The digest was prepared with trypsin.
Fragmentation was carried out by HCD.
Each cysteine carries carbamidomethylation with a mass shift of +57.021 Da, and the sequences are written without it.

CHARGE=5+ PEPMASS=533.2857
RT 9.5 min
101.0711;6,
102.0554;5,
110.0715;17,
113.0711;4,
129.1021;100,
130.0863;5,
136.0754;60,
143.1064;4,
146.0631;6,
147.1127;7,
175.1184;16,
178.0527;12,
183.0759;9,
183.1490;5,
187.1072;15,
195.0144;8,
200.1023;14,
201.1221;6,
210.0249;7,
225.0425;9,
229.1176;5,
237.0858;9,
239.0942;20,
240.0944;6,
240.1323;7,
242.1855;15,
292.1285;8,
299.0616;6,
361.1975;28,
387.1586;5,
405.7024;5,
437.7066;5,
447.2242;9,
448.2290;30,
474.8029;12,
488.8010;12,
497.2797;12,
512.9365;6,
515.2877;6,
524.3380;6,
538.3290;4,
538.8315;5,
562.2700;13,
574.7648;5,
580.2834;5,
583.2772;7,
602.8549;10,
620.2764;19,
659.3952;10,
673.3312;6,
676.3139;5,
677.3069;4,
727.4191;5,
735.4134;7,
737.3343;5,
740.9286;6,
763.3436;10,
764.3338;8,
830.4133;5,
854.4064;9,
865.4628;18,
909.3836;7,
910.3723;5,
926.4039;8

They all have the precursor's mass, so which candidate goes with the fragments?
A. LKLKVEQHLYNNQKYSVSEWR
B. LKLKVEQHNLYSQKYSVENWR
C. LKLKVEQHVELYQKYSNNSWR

Final answer: C, LKLKVEQHVELYQKYSNNSWR. Count the b and y ions that match: 5 for A, 5 for B and 13 for C.

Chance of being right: 99%
Assigned peaks: 101.0711 (immonium Q), 102.0554 (immonium E), 110.0715 (immonium H), 136.0754 (immonium Y), 175.1184 (y1), 242.1855 (b2), 361.1975 (y2), 448.2290 (y3), 488.8010 (b8^2), 538.3290 (b9^2), 538.8315 (b9^2 M+1), 562.2700 (y4), 583.2772 (y9-NH3^2), 602.8549 (b10^2), 659.3952 (b11^2), 676.3139 (y5), 740.9286 (b12^2), 763.3436 (y6), 909.3836 (y7-NH3), 926.4039 (y7)